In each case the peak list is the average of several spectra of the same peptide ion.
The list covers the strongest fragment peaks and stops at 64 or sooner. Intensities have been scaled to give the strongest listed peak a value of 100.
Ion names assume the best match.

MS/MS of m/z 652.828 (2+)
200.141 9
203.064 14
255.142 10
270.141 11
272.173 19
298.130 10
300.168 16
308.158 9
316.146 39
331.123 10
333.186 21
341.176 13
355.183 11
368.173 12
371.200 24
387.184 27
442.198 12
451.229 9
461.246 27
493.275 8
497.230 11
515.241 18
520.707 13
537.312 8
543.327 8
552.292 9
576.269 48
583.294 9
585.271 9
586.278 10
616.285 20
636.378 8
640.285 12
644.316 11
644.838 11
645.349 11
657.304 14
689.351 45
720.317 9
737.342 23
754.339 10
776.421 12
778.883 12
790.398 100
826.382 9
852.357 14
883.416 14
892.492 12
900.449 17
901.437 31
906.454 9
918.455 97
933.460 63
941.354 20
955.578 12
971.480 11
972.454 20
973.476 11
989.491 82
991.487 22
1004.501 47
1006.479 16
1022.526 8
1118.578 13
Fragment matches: y2+ (333.186), y3+ (461.246), y4+ (576.269), y5+ (689.351), y6+ (790.398), y7+ (918.455), y8+ (989.491), b2+ (203.064), b3+ (316.146), b4+ (387.184), b5+ (515.241), b6+ (616.285), b9+ (972.454), y7-H2O+ (900.449), y7-NH3+ (901.437), y8-H2O+ (971.480), b5-H2O+ (497.230), b8-H2O+ (826.382)
Peptide: SDLAQTLDQWK (0.99)
Modifications: none; Formula: C57H89N15O20; Monoisotopic mass: 1303.6408 Da; Cleavages seen: 8 of 10

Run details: The sample under study is from Zea mays. Fragmentation was carried out by CID.